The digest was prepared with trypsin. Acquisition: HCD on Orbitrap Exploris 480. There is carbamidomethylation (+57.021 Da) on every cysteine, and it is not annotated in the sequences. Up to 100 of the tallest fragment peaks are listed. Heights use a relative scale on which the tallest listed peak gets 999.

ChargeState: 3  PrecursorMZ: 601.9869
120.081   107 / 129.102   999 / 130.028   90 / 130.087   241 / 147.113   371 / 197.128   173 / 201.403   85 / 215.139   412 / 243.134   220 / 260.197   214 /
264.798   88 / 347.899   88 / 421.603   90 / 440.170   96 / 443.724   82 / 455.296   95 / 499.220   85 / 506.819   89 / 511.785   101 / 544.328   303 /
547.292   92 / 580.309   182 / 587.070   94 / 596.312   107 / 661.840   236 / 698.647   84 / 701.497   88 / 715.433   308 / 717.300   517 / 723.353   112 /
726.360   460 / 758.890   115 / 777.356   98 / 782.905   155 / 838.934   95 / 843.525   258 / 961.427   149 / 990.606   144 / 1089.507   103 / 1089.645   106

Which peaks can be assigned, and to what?
147.113 → y1 +K
260.197 → y2 +I
715.433 → y6
843.525 → y7 +K
990.606 → y8 +F
544.328 → y9++ +P
717.300 → b6
961.427 → b8 +PF
1089.507 → b9 +K
723.353 → b12++ +LEN
129.102 → y1-H2O
130.087 → y1-NH3
455.296 → y4-H2O
596.312 → p-NH3+++
120.081 → imm(F)

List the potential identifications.
* KNETEDPFKLENVIK 99%

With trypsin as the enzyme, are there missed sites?
Yes; the enzyme missed 2, after K1 and K9.

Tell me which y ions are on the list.
y1, y2, y6, y7, y8 and y9.

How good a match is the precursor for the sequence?
The theoretical m/z is 601.9878, which gives an error of -1.4 ppm.